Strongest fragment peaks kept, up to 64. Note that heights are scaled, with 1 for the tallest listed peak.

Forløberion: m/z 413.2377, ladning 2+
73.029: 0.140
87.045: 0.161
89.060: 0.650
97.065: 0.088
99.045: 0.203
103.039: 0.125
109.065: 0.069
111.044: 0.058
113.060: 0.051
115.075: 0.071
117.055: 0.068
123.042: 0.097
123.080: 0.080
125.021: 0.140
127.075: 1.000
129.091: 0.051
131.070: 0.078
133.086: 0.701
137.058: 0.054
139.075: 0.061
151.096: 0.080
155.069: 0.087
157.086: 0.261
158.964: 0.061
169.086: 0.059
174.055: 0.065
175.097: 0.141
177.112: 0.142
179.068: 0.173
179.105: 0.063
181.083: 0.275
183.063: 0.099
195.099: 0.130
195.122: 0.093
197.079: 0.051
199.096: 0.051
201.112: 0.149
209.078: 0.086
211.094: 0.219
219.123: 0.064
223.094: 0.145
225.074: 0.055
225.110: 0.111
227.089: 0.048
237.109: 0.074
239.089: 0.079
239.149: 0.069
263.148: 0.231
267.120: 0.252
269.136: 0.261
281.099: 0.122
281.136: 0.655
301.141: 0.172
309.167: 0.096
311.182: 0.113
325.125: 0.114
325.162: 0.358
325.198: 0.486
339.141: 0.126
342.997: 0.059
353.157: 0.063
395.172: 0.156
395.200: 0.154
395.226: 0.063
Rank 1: no confident match
Precursor neutral mass: 824.461 Da

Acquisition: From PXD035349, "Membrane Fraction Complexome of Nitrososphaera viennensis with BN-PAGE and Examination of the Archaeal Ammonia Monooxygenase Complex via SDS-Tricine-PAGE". Species: Nitrososphaera viennensis EN76. Conditions of this sample: strain: EN76; material: membrane fraction; medium: freshwater medium with ammonium chloride and pyruvate; setting: continuous bioreactor culture; extract: n-dodecyl-beta-D-maltoside solubilised membrane proteins, gel bands. The proteins underwent trypsin digestion. The instrument was Q Exactive HF. Charge deconvolution was applied to those fragments whose charge was readable.